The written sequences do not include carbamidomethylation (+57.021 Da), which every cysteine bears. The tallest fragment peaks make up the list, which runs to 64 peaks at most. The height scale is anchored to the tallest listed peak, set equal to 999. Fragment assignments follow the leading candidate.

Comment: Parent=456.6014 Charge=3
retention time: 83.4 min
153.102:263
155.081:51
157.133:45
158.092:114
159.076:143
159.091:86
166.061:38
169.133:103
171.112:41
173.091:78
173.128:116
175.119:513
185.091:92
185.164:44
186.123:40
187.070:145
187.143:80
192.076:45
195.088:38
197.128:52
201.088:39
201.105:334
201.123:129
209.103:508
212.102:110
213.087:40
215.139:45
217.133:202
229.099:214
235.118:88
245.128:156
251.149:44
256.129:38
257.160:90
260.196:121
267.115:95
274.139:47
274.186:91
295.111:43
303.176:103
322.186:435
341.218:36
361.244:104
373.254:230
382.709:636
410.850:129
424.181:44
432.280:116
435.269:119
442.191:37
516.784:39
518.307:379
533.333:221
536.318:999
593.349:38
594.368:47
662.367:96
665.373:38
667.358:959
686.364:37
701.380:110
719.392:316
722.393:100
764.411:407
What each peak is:
- b5, 536.318
- b2, 209.103
- b3, 322.186
- b5-H2O, 518.307
- y7, 719.392
- y5, 533.333
- y2, 260.196
- b4, 435.269
- y4, 432.280
- y7-H2O, 701.380
- y3, 361.244
- y6, 662.367
- internal TAT, 274.139
- internal TAT-H2O, 256.129
Proposed peptide: AHLLTIGETATIK
How sure: 0.99
Modifications: none | Elemental formula: C61H106N16O19 | Calculated monoisotopic mass: 1366.7820 Da | Mass error: +0.3 ppm | Matched intensity: 35% | Organism: Ruegeria pomeroyi | Neutral mass: 1366.782 Da

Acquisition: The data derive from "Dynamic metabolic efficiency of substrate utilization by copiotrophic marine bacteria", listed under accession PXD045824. Species in the dataset: Alteromonas macleodii and Ruegeria pomeroyi DSS-3. Experimental condition: strain: DSS-3; material: cells; medium: acetate. The proteins were cleaved with trypsin. The experiment used Orbitrap Fusion as its mass spectrometer.